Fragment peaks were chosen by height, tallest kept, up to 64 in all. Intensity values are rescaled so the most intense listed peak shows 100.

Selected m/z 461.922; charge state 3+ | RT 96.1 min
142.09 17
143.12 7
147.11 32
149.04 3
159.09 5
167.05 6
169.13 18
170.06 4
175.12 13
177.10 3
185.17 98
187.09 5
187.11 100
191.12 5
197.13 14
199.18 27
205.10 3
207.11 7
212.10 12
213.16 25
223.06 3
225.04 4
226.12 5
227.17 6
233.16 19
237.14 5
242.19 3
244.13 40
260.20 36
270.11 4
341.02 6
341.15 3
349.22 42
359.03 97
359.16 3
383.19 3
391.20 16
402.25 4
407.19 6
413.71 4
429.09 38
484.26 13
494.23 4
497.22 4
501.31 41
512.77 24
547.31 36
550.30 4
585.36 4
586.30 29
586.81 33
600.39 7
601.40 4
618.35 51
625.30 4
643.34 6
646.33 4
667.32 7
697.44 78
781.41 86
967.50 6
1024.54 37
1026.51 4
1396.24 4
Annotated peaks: {"y1": 147.11, "a2": 185.17, "b2": 213.16, "y4-NH3²⁺": 237.14, "y2-H2O": 242.19, "y2": 260.20, "int AGTE": 359.16, "int FGK[+58.0055]": 391.20, "int GK[+58.0055]Y": 407.19, "y8²⁺": 484.26, "y9²⁺": 512.77, "y5": 547.31, "y10²⁺": 586.30, "y10²⁺+i": 586.81, "y6": 618.35, "y7": 781.41, "y8": 967.50, "y9": 1024.54}
Candidates:
- VLFGK[+58.0055]YAGTELK	fair, 75%

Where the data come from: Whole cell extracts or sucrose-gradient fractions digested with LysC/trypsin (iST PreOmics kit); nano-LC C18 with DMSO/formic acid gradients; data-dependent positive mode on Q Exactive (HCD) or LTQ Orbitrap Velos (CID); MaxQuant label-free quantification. Experimental condition: organism: Bdellovibrio bacteriovorus; material: cells; extract: whole cell extract; method: Q Exactive, HCD, 120 min gradient. Digestion of the proteins employed trypsin. The method of fragmentation was HCD.